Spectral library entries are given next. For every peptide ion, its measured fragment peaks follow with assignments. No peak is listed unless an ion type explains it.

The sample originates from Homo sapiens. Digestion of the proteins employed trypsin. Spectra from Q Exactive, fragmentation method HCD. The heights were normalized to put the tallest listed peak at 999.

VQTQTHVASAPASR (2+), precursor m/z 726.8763
110.071  993 immonium H
141.102  95 AP-CO internal
158.092  95 y1-NH3
169.096  135 AP internal
175.118  286 y1
202.118  82 QT-CO internal
209.139  189 HV-CO internal
211.108  154 b2-NH3
212.102  189 QT-H2O internal
221.102  92 TH-H2O internal
228.133  475 b2
230.113  188 QT internal
237.134  130 HV internal
239.113  208 TH internal
245.123  83 y2-NH3
256.127  82 SAP internal
311.170  95 b3-H2O
329.181  109 b3
338.182  93 THV internal
413.213  254 y4-NH3
430.239  339 y4
448.237  114 y9²⁺
468.218  85 TQTH internal
501.276  147 y5
588.308  323 y6
613.316  216 y12²⁺
659.344  999 y7
677.338  147 y13²⁺
695.344  151 b6
717.873  199 p-H2O²⁺
718.373  205 p-H2O²⁺ iso1
758.412  599 y8
794.410  180 b7
895.470  445 y9
996.518  348 y10
1124.579  108 y11
1225.623  272 y12
Confidence: 99%